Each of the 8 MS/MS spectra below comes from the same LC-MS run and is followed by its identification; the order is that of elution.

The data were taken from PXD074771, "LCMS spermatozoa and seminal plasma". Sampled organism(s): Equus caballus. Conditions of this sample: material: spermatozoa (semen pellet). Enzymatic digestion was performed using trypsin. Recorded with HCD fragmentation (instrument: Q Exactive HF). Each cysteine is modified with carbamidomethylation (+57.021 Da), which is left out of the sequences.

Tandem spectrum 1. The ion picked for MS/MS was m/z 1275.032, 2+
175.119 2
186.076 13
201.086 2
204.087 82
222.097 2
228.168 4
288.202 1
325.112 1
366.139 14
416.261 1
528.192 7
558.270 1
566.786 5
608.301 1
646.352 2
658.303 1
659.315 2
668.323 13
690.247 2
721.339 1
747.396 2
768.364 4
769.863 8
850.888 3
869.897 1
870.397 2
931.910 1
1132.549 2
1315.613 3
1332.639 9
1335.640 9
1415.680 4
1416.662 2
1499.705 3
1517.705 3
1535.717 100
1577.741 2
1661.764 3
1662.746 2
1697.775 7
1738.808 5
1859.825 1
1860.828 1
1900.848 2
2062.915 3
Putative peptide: AEPSSN[Glycan:HexNAc2Hex5]TTEQIR - 90%
Molecular formula: C99H165N19O58
Explained peaks:
  175.12 y_1
  186.08 ox HexNAc-H2O
  201.09 b_2
  204.09 ox HexNAc
  288.20 y_2
  366.14 ox HexHexNAc
  416.26 y_3
  528.19 ox Hex2HexNAc
  558.27 y_10-NH3++
  566.79 y_10++
  646.35 y_5
  747.40 y_6
  768.36 Y1++
  869.90 Y2++
  870.40 Y2++ iso1
  1132.55 y_10
  1332.64 Y0
  1535.72 Y1
  1738.81 Y2
  1900.85 Y3
  2062.92 Y4

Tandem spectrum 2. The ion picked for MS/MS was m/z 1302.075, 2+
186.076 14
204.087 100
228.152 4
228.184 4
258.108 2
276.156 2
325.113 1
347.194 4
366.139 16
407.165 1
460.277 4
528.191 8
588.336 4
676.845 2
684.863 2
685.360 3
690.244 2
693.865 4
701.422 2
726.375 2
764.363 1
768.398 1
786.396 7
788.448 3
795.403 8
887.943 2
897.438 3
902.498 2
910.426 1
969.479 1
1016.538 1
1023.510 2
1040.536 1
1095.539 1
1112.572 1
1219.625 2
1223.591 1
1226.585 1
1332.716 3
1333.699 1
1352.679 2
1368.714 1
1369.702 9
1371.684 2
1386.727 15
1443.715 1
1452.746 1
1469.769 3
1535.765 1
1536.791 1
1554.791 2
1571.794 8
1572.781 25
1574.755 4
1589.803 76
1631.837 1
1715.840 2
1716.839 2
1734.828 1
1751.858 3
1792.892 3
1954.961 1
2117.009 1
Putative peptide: QELN[Glycan:HexNAc2Hex5]NSLQLAEK - 90%
Molecular formula: C104H175N19O57
Explained peaks:
  186.08 ox HexNAc-H2O
  204.09 ox HexNAc
  258.11 b_2
  276.16 y_2
  347.19 y_3
  366.14 ox HexHexNAc
  460.28 y_4
  528.19 ox Hex2HexNAc
  588.34 y_5
  693.87 Y0++
  701.42 y_6
  788.45 y_7
  795.40 Y1++
  902.50 y_8
  910.43 b_8-NH3
  1016.54 y_9
  1023.51 b_9-NH3
  1040.54 b_9
  1223.59 b_11-NH3
  1386.73 Y0
  1589.80 Y1
  1792.89 Y2
  1954.96 Y3
  2117.01 Y4

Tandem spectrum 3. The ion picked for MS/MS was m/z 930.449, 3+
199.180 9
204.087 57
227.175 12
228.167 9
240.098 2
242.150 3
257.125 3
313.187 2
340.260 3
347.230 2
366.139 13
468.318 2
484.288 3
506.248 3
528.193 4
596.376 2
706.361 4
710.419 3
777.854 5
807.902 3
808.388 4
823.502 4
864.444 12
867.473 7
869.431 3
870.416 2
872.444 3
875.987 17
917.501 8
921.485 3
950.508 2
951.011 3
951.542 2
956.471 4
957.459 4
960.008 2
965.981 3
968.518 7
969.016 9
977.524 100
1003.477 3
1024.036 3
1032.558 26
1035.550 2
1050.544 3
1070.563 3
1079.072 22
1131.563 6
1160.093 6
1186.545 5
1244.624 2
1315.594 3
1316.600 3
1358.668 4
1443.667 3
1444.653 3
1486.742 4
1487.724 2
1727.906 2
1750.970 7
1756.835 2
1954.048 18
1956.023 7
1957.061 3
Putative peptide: ILLQQNIQMAN[Glycan:HexNAc2Hex3Fuc1]HTVK - 90%
Molecular formula: C116H197N25O51S
Explained peaks:
  199.18 a_2
  204.09 ox HexNAc
  227.18 b_2
  242.15 internal-LQ
  257.13 internal-QQ
  340.26 b_3
  347.23 y_3
  366.14 ox HexHexNAc
  468.32 b_4
  484.29 y_4
  528.19 ox Hex2HexNAc
  596.38 b_5
  706.36 y_12++
  710.42 b_6
  823.50 b_7
  875.99 Y0++
  977.52 Y1++
  1050.54 Y1+Fuc++
  1079.07 Y2++
  1160.09 Y3++
  1750.97 Y0
  1954.05 Y1

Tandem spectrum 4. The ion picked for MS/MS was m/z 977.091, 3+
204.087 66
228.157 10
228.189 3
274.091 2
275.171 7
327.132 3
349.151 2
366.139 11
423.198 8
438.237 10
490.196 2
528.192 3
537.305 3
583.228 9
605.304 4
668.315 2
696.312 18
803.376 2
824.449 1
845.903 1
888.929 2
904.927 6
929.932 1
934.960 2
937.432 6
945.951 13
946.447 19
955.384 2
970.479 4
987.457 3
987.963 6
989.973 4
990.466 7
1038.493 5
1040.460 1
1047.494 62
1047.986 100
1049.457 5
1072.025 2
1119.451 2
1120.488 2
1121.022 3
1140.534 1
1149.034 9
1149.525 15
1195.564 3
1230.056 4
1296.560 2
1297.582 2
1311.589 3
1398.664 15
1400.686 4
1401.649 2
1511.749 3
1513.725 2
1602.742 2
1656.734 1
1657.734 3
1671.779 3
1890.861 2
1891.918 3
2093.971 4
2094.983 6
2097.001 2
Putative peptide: DGIHCLPCNSSLVYGAK, glycosylated (about 1038 Da of glycan, composition uncertain) - 90%
Explained peaks:
  204.09 ox HexNAc
  275.17 y_3
  366.14 ox HexHexNAc
  423.20 b_4
  438.24 y_4
  528.19 ox Hex2HexNAc
  537.31 y_5
  583.23 b_5
  668.32 a_6
  696.31 b_6
  803.38 y_14++
  824.45 y_8
  945.95 Y0++
  946.45 Y0++ iso1
  1230.06 Y3++
  2093.97 Y1
  2094.98 Y1 iso1

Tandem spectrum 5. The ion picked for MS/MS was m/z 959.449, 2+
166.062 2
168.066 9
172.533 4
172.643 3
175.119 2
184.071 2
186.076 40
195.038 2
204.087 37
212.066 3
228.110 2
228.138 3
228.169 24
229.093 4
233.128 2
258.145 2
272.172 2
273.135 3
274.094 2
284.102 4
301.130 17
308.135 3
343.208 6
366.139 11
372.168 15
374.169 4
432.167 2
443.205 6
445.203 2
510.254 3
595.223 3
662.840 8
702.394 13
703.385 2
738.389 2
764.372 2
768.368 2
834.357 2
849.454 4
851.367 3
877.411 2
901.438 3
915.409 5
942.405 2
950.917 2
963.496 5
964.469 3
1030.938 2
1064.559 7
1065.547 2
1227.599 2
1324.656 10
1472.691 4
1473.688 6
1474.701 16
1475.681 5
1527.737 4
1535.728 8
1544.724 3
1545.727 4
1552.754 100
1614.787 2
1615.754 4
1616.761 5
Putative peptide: NNPYT[Glycan:O-HexNAc1Hex1]NFPYVAPR - 90%
Molecular formula: C86H124N20O30
Explained peaks:
  168.07 ox HexNAc-2H2O
  175.12 y_1
  186.08 ox HexNAc-H2O
  204.09 ox HexNAc
  212.07 b_2-NH3
  229.09 b_2
  272.17 y_2
  308.14 b_3-H2O
  343.21 y_3
  366.14 ox HexHexNAc
  662.84 y_11++
  702.39 y_6
  834.36 b_7-NH3
  849.45 y_7
  851.37 b_7
  963.50 y_8
  1064.56 y_9
  1227.60 y_10
  1324.66 y_11
  1552.75 Y0

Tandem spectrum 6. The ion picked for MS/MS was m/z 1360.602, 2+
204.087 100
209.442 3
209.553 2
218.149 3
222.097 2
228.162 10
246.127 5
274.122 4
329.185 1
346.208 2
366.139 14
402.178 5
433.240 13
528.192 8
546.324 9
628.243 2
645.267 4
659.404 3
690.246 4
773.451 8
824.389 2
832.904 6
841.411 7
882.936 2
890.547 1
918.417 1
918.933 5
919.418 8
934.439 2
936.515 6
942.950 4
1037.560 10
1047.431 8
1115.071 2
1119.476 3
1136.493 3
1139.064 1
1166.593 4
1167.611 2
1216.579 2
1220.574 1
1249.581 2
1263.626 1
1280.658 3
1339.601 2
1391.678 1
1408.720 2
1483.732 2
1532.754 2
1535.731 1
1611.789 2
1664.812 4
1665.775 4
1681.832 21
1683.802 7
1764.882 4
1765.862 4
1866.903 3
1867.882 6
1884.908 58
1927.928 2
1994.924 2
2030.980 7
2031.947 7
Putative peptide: CLQN[Glycan:HexNAc2Hex3Fuc1]ETYNILSQAK - 90%
Molecular formula: C111H182N22O54S
Explained peaks:
  204.09 ox HexNAc
  218.15 y_2
  246.13 a_2
  274.12 b_2
  329.19 y_3-NH3
  346.21 y_3
  366.14 ox HexHexNAc
  402.18 b_3
  433.24 y_4
  528.19 ox Hex2HexNAc
  546.32 y_5
  628.24 b_5-NH3
  645.27 b_5
  659.40 y_6
  773.45 y_7
  841.41 Y0++
  936.52 y_8
  942.95 Y1++
  1037.56 y_9
  1119.48 b_9-NH3
  1136.49 b_9
  1166.59 y_10
  1249.58 b_10
  1263.63 y_11-NH3
  1280.66 y_11
  1391.68 y_12-NH3
  1408.72 y_12
  1535.73 b_13
  1681.83 Y0
  1884.91 Y1
  2030.98 Y1+Fuc

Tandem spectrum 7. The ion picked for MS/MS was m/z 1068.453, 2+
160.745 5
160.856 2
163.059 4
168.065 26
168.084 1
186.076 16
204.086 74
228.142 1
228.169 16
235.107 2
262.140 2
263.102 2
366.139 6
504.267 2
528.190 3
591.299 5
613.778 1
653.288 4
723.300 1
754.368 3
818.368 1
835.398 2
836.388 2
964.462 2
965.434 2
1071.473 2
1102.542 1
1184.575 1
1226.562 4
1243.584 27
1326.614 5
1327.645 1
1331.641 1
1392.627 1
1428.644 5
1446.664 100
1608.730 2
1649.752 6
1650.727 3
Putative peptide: DFLN[Glycan:HexNAc2Hex3]YSLEDK - 90%
Molecular formula: C90H138N14O45
Explained peaks:
  168.07 ox HexNAc-2H2O
  186.08 ox HexNAc-H2O
  204.09 ox HexNAc
  235.11 a_2
  262.14 y_2
  263.10 b_2
  366.14 ox HexHexNAc
  504.27 y_4
  528.19 ox Hex2HexNAc
  591.30 y_5
  653.29 b_5
  723.30 b_6-NH3
  754.37 y_6
  835.40 b_7-H2O
  836.39 b_7-NH3
  964.46 y_8-NH3
  965.43 b_8-NH3
  1243.58 Y0
  1446.66 Y1
  1649.75 Y2

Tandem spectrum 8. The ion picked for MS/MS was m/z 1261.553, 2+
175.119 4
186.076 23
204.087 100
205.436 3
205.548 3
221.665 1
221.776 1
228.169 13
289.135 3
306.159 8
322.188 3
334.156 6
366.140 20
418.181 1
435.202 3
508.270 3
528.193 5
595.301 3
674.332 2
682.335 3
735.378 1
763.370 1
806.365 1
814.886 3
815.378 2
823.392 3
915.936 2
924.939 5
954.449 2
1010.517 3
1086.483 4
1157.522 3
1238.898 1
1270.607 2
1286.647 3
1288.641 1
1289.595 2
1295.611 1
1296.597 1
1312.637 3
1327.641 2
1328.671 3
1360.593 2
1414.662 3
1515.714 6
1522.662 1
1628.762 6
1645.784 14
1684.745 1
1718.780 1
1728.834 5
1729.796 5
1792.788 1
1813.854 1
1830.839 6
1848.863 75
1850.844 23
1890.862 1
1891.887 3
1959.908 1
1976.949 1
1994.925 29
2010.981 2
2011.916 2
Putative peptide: WFTSGLASN[Glycan:HexNAc2Hex2Fuc1]SSWFR - 90%
Molecular formula: C111H160N22O45
Explained peaks:
  175.12 y_1
  186.08 ox HexNAc-H2O
  204.09 ox HexNAc
  306.16 a_2
  322.19 y_2
  334.16 b_2
  366.14 ox HexHexNAc
  435.20 b_3
  508.27 y_3
  528.19 ox Hex2HexNAc
  595.30 y_4
  674.33 b_6-H2O
  682.34 y_5
  763.37 b_7
  823.39 Y0++
  924.94 Y1++
  954.45 y_8
  1295.61 y_12-NH3
  1312.64 y_12
  1645.78 Y0
  1848.86 Y1
  1994.93 Y1+Fuc